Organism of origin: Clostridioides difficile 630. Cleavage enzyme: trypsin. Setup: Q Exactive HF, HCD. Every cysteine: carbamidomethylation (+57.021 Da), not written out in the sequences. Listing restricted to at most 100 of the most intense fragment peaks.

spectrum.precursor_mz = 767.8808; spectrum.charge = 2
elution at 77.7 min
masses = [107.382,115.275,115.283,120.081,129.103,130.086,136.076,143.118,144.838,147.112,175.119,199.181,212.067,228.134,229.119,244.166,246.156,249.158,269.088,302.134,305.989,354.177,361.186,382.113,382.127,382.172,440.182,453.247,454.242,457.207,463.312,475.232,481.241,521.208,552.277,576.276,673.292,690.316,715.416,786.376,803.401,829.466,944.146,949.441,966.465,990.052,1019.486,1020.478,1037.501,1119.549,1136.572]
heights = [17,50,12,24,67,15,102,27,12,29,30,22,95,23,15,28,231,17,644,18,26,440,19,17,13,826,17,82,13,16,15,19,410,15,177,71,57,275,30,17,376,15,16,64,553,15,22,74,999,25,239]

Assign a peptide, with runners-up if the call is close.
GNGGLVAYLNTNDAR
Chance of being right: 95%

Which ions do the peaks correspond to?
175.12 (y1); 246.16 (y2); 361.19 (y3); 576.28 (y5); 690.32 (y6); 803.40 (y7); 966.47 (y8); 1037.50 (y9); 1136.57 (y10); 673.29 (y6-NH3); 786.38 (y7-NH3); 949.44 (y8-NH3); 1019.49 (y9-H2O); 1020.48 (y9-NH3); 1119.55 (y10-NH3); 212.07 (b3-NH3); 269.09 (b4-NH3); 382.17 (b5-NH3); 481.24 (b6-NH3); 552.28 (b7-NH3); 228.13 (int. LN); 136.08 (imm. Y)

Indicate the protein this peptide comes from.
Probable butyrate kinase (buk, Q18CK3), residues 246 to 260.